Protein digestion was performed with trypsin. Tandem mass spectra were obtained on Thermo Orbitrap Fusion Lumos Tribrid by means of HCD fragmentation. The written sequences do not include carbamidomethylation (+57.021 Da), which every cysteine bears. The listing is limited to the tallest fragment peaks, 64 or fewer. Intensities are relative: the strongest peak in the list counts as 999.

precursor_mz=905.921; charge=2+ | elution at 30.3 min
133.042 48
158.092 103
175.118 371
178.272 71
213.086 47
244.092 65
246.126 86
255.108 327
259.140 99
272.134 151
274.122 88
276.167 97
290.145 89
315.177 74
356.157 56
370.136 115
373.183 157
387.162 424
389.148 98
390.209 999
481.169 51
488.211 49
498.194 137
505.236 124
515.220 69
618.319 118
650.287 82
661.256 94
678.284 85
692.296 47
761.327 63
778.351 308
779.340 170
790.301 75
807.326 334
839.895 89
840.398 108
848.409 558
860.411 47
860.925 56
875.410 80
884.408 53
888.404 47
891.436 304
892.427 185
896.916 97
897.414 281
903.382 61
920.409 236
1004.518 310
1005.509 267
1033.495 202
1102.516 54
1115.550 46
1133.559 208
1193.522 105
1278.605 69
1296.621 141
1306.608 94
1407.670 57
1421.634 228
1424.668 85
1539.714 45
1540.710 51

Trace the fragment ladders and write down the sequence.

The precursor's neutral mass is 1809.827 Da, given m/z 905.921 and charge 2+.

y ions, from the C-terminus, starting at water plus a proton (19.018):
y1 175.118: +156.100 = R
y2 276.167: +101.049 = T
y3 390.209: +114.042 = N
y4 505.236: +115.027 = D
y5 618.319: +113.083 = L/I
y6 778.351: +160.032 = C(+57.02)
y7 891.436: +113.085 = L/I
y8 1004.518: +113.082 = L/I
y9 1133.559: +129.041 = E
y10 1296.621: +163.062 = Y
y12 1539.714: +243.093 = a gap that could be D + Q, or E + N, or G + W
What remains between the final y ion and the whole peptide (MH+)? 271.12 = a gap that could be D + R

Starting from a proton (1.007), the b series reads from the N-terminus:
b2 272.134: +271.127 = a gap that could be D + R
b3 387.162: +115.028 = D
b4 515.220: +128.058 = Q
b5 678.284: +163.064 = Y
b6 807.326: +129.042 = E
b7 920.409: +113.083 = L/I
b8 1033.495: +113.086 = L/I
b9 1193.522: +160.027 = C(+57.02)
b10 1306.608: +113.086 = L/I
b11 1421.634: +115.026 = D
From the final b ion to the full peptide (MH+, water subtracted): 371.19 = an unresolved gap

These steps get as far as [gap 271.127]DQYELLCLDNTR, leaving the gaps open. Read L as L or I.

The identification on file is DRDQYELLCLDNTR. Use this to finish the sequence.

271.127: DR, 271.128 by calculation
Peptide mass: 1809.832 Da (calculated).

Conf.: 0.99
Fragment annotation: Imm-C(cam) at 133.04, y1-NH3 at 158.09, y1 at 175.12, int. DQ at 244.09, int. LC-CO at 246.13, b2-NH3 at 255.11, y2-NH3 at 259.14, b2 at 272.13, int. LC at 274.12, y2 at 276.17, b3-NH3 at 370.14, y3-NH3 at 373.18, b3 at 387.16, int. CLD at 389.15, y3 at 390.21, y4-NH3 at 488.21, b4-NH3 at 498.19, y4 at 505.24, b4 at 515.22, y5 at 618.32, a5 at 650.29, b5-NH3 at 661.26, b5 at 678.28, y6-NH3 at 761.33, y6 at 778.35, b6-NH3 at 790.30, b6 at 807.33, y13-NH3++ at 839.90, y13-NH3++ iso1 at 840.40, y13++ at 848.41, y7 at 891.44, prec-H2O++ at 896.92, prec-NH3++ at 897.41, b7-NH3 at 903.38, b7 at 920.41, y8 at 1004.52, b8 at 1033.50, y9-H2O at 1115.55, y9 at 1133.56, b9 at 1193.52, y10-H2O at 1278.61, y10 at 1296.62, b10 at 1306.61, b11 at 1421.63, y12 at 1539.71, y12 iso1 at 1540.71